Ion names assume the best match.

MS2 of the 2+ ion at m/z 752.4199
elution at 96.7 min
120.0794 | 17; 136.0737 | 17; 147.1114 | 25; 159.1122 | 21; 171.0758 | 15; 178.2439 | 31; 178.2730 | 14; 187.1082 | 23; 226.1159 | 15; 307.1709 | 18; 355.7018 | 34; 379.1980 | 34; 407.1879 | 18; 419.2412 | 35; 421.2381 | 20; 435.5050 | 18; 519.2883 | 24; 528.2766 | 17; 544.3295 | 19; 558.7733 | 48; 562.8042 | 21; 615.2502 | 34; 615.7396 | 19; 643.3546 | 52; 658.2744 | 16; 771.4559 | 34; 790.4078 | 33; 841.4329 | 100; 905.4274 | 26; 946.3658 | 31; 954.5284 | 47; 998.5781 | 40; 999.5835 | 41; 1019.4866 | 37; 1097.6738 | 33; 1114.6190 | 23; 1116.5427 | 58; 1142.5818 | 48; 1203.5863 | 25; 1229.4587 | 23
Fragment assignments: 147.1114 y(1); 544.3295 y(4); 771.4559 y(6); 998.5781 y(8); 187.1082 b(2); 407.1879 b(4); 226.1159 b(3)-H2O; 159.1122 a(2); 379.1980 a(4); 120.0794 imm F; 136.0737 imm Y; 999.5835 y(8) 13C
Top candidate: VSGYVNIVQFLHK (firm)
Elemental formula: C71H110N18O18; Precursor mass error: +0.5 ppm; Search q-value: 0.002; Measured neutral mass: 1502.825 Da; Order not shown by the fragments: V1-S2, G3-Y4, N6-I7, V8-Q9, F10-H12

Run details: The sample: organism: Saccharomyces cerevisiae. The proteins had been digested by trypsin. Ions fragmented via HCD.